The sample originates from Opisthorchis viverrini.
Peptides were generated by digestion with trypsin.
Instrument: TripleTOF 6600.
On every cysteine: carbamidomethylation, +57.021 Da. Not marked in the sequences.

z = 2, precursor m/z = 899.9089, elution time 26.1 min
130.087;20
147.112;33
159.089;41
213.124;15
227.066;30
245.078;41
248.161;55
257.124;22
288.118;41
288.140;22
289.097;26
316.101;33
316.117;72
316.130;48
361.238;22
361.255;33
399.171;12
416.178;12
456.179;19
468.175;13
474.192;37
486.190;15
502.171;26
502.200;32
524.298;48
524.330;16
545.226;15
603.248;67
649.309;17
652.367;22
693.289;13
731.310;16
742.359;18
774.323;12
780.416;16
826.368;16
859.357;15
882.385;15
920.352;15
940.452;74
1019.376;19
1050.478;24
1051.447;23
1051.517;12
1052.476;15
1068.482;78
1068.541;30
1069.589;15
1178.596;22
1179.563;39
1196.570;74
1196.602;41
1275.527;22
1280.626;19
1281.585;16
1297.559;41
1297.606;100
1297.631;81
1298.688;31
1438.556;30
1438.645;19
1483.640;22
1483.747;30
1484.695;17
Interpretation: (ac)-SDAWTQQCQQYLTK
Confidence in the match: very high
Other candidates: nothing close
PTMs: acetylation on the N-terminus | Calculated monoisotopic mass: 1797.7992 Da | Share of listed intensity explained: 52% | Protein: Profilin (T265_09050, A0A074ZBJ4) | Protein positions: 2-15 | Species: Opisthorchis viverrini
Peaks accounted for:
130.087;20 y1-NH3
147.112;33 y1
159.089;41 W immonium
213.124;15 unassigned
227.066;30 b2-H2O
245.078;41 b2
248.161;55 y2
257.124;22 internal QQ
288.118;41 a3
288.140;22 unassigned
289.097;26 internal QC
316.101;33 unassigned
316.117;72 b3
316.130;48 unassigned
361.238;22 y3
361.255;33 unassigned
399.171;12 unassigned
416.178;12 unassigned
456.179;19 unassigned
468.175;13 unassigned
474.192;37 unassigned
486.190;15 unassigned
502.171;26 unassigned
502.200;32 b4
524.298;48 y4
524.330;16 unassigned
545.226;15 unassigned
603.248;67 b5
649.309;17 y10++
652.367;22 y5
693.289;13 unassigned
731.310;16 b6
742.359;18 y11++
774.323;12 unassigned
780.416;16 y6
826.368;16 y13-H2O++
859.357;15 b7
882.385;15 unassigned
920.352;15 unassigned
940.452;74 y7
1019.376;19 b8
1050.478;24 unassigned
1051.447;23 unassigned
1051.517;12 unassigned
1052.476;15 unassigned
1068.482;78 unassigned
1068.541;30 unassigned
1069.589;15 unassigned
1178.596;22 unassigned
1179.563;39 y9-NH3
1196.570;74 y9
1196.602;41 unassigned
1275.527;22 b10
1280.626;19 unassigned
1281.585;16 unassigned
1297.559;41 unassigned
1297.606;100 unassigned
1297.631;81 y10
1298.688;31 unassigned
1438.556;30 b11
1438.645;19 unassigned
1483.640;22 unassigned
1483.747;30 unassigned
1484.695;17 unassigned